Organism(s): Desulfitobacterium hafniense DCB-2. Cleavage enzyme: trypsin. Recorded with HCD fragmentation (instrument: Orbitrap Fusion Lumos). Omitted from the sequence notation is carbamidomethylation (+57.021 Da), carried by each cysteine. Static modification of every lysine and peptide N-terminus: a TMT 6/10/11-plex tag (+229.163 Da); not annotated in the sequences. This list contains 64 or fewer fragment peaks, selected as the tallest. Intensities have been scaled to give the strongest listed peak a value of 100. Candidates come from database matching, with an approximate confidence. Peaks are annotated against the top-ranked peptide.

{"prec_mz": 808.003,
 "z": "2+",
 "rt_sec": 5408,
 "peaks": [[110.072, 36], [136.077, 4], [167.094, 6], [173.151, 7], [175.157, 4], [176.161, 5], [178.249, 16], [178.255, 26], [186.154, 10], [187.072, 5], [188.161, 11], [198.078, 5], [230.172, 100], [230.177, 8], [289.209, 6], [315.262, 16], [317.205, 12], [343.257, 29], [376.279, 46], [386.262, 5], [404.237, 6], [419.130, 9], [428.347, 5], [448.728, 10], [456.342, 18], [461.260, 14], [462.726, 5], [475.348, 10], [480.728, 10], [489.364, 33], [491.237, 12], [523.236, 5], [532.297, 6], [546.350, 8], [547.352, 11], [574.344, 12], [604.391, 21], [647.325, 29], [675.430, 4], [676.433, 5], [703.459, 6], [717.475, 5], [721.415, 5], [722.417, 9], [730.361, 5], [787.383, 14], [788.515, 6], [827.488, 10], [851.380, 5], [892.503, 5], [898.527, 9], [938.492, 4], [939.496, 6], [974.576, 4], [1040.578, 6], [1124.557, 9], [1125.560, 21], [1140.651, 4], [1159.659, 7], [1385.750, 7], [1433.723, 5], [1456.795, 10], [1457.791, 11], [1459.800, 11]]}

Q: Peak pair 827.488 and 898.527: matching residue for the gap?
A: With a residue mass of 71.037, alanine (A) matches the gap of 71.039.

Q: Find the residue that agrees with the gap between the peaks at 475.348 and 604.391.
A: Observed 129.043, residue mass 129.043, matched to glutamate (E).

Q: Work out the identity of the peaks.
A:
mz,ion
376.28,y1
475.35,y2
604.39,y3
717.48,y4
788.52,y5
974.58,y7
1159.66,y9
343.26,b1
456.34,b2
827.49,b6
898.53,b7
1140.65,b9
315.26,a1
428.35,a2
230.17,whole tag

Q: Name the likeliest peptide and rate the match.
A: LIANGEAIEVK
Chance of being right: 99%
Another precursor seems to contribute: SSGIFSEADLK (2+, m/z 806.46): b2 404.24, b3 461.26, y2 489.36, b4 574.34, y4 675.43, b5 721.42